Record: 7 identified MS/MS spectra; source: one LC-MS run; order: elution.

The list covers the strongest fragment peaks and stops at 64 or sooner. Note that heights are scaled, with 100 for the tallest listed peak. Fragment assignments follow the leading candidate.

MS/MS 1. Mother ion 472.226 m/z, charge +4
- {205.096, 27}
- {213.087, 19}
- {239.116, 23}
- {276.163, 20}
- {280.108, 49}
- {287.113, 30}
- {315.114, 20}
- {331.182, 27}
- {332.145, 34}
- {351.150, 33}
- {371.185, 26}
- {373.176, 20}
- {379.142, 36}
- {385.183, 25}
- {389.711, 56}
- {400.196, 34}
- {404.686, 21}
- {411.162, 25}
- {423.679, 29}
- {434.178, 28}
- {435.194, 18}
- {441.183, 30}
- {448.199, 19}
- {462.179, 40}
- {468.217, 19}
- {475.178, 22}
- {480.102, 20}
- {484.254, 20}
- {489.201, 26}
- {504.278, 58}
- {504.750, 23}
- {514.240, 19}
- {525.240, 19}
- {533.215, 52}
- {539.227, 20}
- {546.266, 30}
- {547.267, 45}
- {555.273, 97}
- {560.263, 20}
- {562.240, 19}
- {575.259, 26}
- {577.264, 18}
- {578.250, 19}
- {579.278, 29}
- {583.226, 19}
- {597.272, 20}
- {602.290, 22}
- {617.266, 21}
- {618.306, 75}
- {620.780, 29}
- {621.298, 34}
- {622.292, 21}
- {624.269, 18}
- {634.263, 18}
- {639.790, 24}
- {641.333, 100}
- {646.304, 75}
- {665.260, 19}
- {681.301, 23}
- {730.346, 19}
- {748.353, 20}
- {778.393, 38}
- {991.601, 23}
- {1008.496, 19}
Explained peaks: 315.114 -> PGC[Carbamidomethyl] internal; 332.145 -> TET internal; 379.142 -> C[Carbamidomethyl]FA internal; 462.179 -> PGC[Carbamidomethyl]F internal; 504.278 -> y5; 504.750 -> y9^2; 533.215 -> PGC[Carbamidomethyl]FA internal; 546.266 -> y10-H2O^2; 547.267 -> a5; 555.273 -> y10^2; 575.259 -> b5; 618.306 -> a6; 620.780 -> y11^2; 641.333 -> y6; 646.304 -> b6; 778.393 -> y7; 1008.496 -> y9
Top hit: LPGC[Carbamidomethyl]FAMTETHHGSNVK 0.90
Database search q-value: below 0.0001
Measured neutral mass: 1884.875 Da
Stretches of unproven order: L1-F5, E9-T10, G13-K17

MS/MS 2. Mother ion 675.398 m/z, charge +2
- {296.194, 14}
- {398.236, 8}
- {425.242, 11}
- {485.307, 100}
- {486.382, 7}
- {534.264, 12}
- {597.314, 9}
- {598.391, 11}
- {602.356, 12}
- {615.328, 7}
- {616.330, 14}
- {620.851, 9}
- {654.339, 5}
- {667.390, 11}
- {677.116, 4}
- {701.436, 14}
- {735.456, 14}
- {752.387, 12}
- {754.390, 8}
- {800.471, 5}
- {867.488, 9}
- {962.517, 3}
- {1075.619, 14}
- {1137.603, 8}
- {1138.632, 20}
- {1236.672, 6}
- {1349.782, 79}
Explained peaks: 296.194 -> b3-H2O; 425.242 -> b4-H2O; 485.307 -> y4; 597.314 -> b6-H2O; 598.391 -> y5; 615.328 -> b6; 735.456 -> y6; 752.387 -> b7; 962.517 -> b9; 1075.619 -> b10; 1137.603 -> y10; 1236.672 -> y11
Top hit: IVTEATHIPLQK 0.99
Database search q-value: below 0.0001
From protein: LysR family transcriptional regulator, regulator for metE and metH (SAMN05444388_10868, A0A1M5RAV1)
Position in protein: 124-135
Measured neutral mass: 1348.781 Da
Stretches of unproven order: T3-T6, Q11-K12

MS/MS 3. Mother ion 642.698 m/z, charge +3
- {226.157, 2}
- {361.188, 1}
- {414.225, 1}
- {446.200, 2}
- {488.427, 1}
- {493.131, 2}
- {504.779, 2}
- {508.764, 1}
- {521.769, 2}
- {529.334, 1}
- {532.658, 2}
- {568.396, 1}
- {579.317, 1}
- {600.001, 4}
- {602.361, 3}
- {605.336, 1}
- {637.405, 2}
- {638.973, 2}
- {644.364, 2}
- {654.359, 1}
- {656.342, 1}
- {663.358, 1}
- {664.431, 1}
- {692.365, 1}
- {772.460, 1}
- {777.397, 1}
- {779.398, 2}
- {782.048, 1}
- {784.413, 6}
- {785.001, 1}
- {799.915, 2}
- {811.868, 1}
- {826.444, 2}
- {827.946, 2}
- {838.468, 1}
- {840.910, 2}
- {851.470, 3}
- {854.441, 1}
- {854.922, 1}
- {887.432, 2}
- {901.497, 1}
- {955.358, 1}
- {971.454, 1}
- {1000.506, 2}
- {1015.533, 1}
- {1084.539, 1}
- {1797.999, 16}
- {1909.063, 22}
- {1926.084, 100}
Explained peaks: 226.157 -> b2; 414.225 -> b4; 521.769 -> b9^2; 600.001 -> y17^3; 654.359 -> b12-H2O^2; 663.358 -> b12^2; 784.413 -> b15^2; 1797.999 -> y17; 1926.084 -> p
Top hit: KPGMTREELIGINAGIVK 0.90
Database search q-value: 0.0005
From protein: Malate dehydrogenase (mdh, A5FHP3)
Position in protein: 83-100
Measured neutral mass: 1925.072 Da
Stretches of unproven order: G3-M4, T5-L9, I10-I12, N13-G15, I16-K18

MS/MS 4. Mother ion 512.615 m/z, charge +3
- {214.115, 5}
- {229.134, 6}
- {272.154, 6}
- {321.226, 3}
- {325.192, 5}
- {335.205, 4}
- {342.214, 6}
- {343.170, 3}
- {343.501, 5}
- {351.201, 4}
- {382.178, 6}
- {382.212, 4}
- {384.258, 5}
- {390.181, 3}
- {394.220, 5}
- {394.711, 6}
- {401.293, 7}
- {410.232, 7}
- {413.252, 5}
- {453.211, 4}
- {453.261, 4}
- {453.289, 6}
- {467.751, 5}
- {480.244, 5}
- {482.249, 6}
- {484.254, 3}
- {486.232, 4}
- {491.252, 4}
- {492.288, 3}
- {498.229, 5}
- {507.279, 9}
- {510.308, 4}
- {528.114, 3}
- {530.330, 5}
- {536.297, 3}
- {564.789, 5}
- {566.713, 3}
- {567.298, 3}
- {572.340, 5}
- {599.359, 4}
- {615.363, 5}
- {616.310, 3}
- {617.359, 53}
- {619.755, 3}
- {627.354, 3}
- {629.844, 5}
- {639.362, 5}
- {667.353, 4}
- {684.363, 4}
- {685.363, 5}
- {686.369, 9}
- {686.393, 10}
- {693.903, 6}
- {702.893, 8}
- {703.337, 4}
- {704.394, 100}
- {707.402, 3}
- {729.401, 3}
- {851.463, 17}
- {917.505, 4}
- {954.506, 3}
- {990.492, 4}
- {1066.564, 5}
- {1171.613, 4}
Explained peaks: 384.258 -> y3-NH3; 401.293 -> y3; 453.261 -> b4-NH3; 467.751 -> y8-H2O^2; 530.330 -> y4; 567.298 -> b5-NH3; 599.359 -> y5-H2O; 616.310 -> b11-NH3^2; 617.359 -> y5; 629.844 -> y11-H2O^2; 667.353 -> b6-H2O; 685.363 -> b6; 686.393 -> y6-H2O; 693.903 -> y12-H2O^2; 702.893 -> y12^2; 704.394 -> y6; 851.463 -> y7; 1066.564 -> y9
Top hit: MKPINTFSSELLR 0.99
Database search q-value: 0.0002
From protein: Cytochrome c-type biogenesis protein CcsB (SAMN05444388_11031, A0A1M5SLW5)
Position in protein: 557-569
Measured neutral mass: 1534.823 Da
Stretches of unproven order: K2-I4, N5-T6, L11-R13

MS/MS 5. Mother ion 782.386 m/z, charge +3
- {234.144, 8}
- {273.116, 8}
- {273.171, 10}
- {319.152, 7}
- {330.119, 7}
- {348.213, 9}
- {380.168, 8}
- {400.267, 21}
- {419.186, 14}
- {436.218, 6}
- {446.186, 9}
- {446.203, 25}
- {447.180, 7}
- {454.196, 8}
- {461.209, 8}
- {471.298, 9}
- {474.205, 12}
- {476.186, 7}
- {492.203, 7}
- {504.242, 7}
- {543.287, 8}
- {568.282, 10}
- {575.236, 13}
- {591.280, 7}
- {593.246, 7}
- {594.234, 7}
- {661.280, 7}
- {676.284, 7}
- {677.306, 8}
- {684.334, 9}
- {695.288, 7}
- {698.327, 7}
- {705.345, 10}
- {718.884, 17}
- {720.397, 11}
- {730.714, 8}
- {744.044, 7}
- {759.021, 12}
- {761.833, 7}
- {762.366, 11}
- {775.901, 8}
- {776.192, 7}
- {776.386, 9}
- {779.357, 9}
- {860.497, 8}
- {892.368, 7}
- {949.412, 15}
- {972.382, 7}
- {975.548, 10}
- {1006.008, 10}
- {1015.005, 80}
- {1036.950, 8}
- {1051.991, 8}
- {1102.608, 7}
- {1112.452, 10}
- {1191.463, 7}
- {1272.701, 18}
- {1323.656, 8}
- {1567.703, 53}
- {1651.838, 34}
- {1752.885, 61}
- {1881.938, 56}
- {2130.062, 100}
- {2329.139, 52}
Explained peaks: 348.213 -> y6-H2O^2; 400.267 -> y3; 446.203 -> b4-H2O; 447.180 -> b4-NH3; 471.298 -> y4; 504.242 -> NFEL internal; 543.287 -> y9-NH3^2; 575.236 -> b5-H2O; 593.246 -> b5; 676.284 -> b6-H2O; 775.901 -> y13^2; 776.386 -> p-H2O^3; 860.497 -> y7; 892.368 -> b8-H2O; 1006.008 -> y17-H2O^2; 1015.005 -> y17^2; 1102.608 -> y9; 1112.452 -> b10-H2O; 1272.701 -> y11; 1651.838 -> y14; 1752.885 -> y15; 1881.938 -> y16; 2130.062 -> y18
Top hit: TNTFETTDYGLQNFELAKPR 0.99
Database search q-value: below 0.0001
From protein: Hypothetical lipoprotein (Fjoh_2958, A5FFP7)
Position in protein: 585-604
Measured neutral mass: 2344.136 Da
Stretches of unproven order: T1-N2, D8-Y9, G10-L11, Q12-N13, F14-L16, K18-R20

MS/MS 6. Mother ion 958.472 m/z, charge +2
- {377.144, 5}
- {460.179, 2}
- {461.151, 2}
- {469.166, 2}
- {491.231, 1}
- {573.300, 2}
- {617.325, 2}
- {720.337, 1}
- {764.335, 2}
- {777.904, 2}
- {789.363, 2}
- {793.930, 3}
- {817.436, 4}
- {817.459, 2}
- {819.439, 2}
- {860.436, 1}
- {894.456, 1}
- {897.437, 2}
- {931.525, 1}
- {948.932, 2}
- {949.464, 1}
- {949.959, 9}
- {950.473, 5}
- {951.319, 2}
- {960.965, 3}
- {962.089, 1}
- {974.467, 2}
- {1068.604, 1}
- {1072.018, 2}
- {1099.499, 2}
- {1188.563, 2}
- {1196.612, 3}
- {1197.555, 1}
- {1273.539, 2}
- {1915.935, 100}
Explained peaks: 377.144 -> b3; 817.436 -> y7; 949.464 -> p-H2O^2; 949.959 -> p-NH3^2; 1099.499 -> b9; 1196.612 -> y10
Top hit: DFNLTEEHLMIQQAAR 0.90
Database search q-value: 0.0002
Measured neutral mass: 1914.929 Da
Stretches of unproven order: D1-N3, L4-E6, E7-L9, M10-R16

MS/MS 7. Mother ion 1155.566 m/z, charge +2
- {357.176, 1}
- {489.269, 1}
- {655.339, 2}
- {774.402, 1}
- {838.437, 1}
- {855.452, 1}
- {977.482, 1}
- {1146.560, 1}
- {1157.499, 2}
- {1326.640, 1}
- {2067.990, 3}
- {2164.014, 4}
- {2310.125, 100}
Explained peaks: 357.176 -> b3; 489.269 -> y4; 655.339 -> b6; 774.402 -> y7; 838.437 -> b8-NH3; 855.452 -> b8; 977.482 -> y18^2; 1146.560 -> p-H2O^2; 1326.640 -> y12; 2067.990 -> y19; 2164.014 -> b20; 2310.125 -> p
Top hit: IENLGQTVEGFQGYEVGDNIK 0.90
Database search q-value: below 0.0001
From protein: SusC-like TonB-dependent receptor (Fjoh_1405, A5FK31)
Position in protein: 764-784
Measured neutral mass: 2309.117 Da
Stretches of unproven order: I1-E2, L4-Q6, T7-V8, G10-Y14, E15-G17, D18-I20

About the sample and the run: Sample species: Flavobacterium johnsoniae. Sample conditions: medium: CYE medium. Proteins were cut into peptides with trypsin. The mass spectrometer was timsTOF Pro.